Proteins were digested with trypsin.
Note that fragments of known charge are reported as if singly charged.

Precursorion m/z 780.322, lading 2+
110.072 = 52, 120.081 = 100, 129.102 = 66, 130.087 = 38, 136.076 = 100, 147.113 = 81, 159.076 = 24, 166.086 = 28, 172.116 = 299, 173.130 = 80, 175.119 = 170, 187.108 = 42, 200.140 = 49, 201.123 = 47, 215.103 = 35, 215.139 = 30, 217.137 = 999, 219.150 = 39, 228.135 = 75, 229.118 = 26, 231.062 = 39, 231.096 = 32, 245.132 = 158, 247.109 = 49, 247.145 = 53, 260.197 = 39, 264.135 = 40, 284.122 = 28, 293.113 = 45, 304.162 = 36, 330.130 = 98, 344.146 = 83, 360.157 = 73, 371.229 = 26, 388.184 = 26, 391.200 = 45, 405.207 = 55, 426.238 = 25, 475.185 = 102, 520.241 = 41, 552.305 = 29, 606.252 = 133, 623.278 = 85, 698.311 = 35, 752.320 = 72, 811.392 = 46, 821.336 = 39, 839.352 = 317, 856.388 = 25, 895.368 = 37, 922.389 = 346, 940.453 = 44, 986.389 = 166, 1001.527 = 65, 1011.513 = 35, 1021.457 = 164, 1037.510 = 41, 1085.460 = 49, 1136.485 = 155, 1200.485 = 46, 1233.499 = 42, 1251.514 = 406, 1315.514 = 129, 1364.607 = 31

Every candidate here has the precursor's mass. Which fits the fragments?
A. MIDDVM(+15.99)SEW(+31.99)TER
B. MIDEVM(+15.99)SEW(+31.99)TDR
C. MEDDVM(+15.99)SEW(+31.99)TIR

(A)
Matched b and y ions: 13 for A, 6 for B and 1 for C.

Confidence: highly likely
Marked peaks: 175.119 y1; 187.108 internal-DV-28; 201.123 internal-ID-28; 215.103 internal-DV; 217.137 a2; 229.118 internal-ID; 231.062 internal-DD; 231.096 internal-TE; 245.132 b2; 304.162 y2; 330.130 internal-DDV; 344.146 internal-IDD; 360.157 b3; 388.184 y3-17; 405.207 y3; 475.185 b4; 606.252 y4-17; 623.278 y4; 752.320 y5; 821.336 y6-18; 839.352 y6; 922.389 y7-64; 986.389 y7; 1021.457 y8-64; 1085.460 y8; 1136.485 y9-64; 1200.485 y9; 1251.514 y10-64; 1315.514 y10